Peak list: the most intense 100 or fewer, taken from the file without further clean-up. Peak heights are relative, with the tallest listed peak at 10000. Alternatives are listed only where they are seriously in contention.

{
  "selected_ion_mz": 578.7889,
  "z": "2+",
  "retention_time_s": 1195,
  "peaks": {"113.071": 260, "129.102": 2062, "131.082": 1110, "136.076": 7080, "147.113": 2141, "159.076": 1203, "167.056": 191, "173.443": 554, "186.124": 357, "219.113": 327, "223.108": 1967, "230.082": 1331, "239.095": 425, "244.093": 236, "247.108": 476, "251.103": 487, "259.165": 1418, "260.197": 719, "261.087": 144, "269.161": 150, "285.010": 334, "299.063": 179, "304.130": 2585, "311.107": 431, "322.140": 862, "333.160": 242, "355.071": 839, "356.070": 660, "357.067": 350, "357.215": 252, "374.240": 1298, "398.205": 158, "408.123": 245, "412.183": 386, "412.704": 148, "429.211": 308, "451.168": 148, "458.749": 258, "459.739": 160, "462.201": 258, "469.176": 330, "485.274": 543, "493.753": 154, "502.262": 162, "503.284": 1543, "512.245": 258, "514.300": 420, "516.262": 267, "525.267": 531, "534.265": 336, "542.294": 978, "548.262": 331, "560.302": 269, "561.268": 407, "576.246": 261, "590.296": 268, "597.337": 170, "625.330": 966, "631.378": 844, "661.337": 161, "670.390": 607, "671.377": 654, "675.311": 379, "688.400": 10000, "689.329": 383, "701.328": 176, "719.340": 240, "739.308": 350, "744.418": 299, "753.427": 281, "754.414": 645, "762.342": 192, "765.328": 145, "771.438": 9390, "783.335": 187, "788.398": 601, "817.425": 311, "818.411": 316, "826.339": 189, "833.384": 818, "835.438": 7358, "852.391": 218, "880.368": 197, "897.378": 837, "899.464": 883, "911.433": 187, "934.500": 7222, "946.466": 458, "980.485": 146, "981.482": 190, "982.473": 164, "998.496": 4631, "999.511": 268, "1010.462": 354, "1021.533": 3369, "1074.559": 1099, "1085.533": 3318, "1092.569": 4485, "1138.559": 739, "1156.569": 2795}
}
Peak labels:
* 147.113 = y1+
* 260.197 = y2+
* 374.240 = y3+
* 503.284 = y4+
* 631.378 = y5+
* 688.400 = y6+
* 835.438 = y7+
* 998.496 = y8+
* 1085.533 = y9+
* 159.076 = b2+
* 322.140 = b3+
* 469.176 = b4+
* 783.335 = b7+
* 897.378 = b8+
* 1010.462 = b9+
* 129.102 = y1-H2O+
* 357.215 = y3-NH3+
* 485.274 = y4-H2O+
* 670.390 = y6-H2O+
* 671.377 = y6-NH3+
* 771.438 = y7-CH4SO+
* 817.425 = y7-H2O+
* 818.411 = y7-NH3+
* 934.500 = y8-CH4SO+
* 980.485 = y8-H2O+
* 981.482 = y8-NH3+
* 1021.533 = y9-CH4SO+
* 534.265 = y9-H2O++
* 304.130 = b3-H2O+
* 451.168 = b4-H2O+
* 462.201 = b5-CH4SO+
* 590.296 = b6-CH4SO+
* 719.340 = b7-CH4SO+
* 765.328 = b7-H2O+
* 833.384 = b8-CH4SO+
* 946.466 = b9-CH4SO+
* 131.082 = a2+
* 982.473 = a9+
* 1156.569 = p+
* 186.124 = int GK
* 223.108 = int SY-CO
* 244.093 = int EN
* 251.103 = int SY
* 311.107 = int YM(+15.99)
* 333.160 = int M(+15.99)GK
* 429.211 = int GKEN
* 136.076 = immonium Y
Sequence: ASYM(+15.99)GKENLK
How sure: almost certain
Theoretical neutral mass: 1155.5594 Da; Precursor error: +3.3 ppm; Bonds covered: 9 of 9; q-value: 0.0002; Protein: Nesprin-2 (SYNE2, Q8WXH0); Taxon: Homo sapiens

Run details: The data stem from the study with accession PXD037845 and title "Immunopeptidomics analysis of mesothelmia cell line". The sample under study is from Homo sapiens. The workflow contained no protease digestion step. Which instrument? Orbitrap Fusion.